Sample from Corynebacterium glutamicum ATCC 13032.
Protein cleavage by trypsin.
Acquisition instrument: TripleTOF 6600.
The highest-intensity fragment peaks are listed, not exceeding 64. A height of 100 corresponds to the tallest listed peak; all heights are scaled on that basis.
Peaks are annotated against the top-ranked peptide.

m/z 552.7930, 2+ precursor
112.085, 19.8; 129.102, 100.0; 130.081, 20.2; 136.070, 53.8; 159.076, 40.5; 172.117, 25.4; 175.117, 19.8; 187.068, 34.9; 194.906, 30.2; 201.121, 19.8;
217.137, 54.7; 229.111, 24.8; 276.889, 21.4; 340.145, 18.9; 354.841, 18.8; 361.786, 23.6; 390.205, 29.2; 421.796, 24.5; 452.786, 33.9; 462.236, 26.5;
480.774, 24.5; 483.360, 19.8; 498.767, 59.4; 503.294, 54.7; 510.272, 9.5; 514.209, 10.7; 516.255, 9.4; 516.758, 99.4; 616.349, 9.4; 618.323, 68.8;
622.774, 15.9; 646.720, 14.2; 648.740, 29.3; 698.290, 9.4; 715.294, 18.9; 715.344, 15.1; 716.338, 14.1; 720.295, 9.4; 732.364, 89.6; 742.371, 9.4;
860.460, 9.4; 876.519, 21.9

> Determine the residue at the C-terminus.
Arginine, written R.

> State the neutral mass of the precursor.
By the relation M = (m/z − 1.00728) × 2, M is 1103.571 Da.

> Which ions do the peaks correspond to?
175.117 -> y1, 390.205 -> y4, 503.294 -> y5, 618.323 -> y6, 732.364 -> y7, 860.460 -> y8, 715.344 -> y7-NH3, 217.137 -> a2

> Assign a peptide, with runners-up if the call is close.
MLKNDLSGAR 99%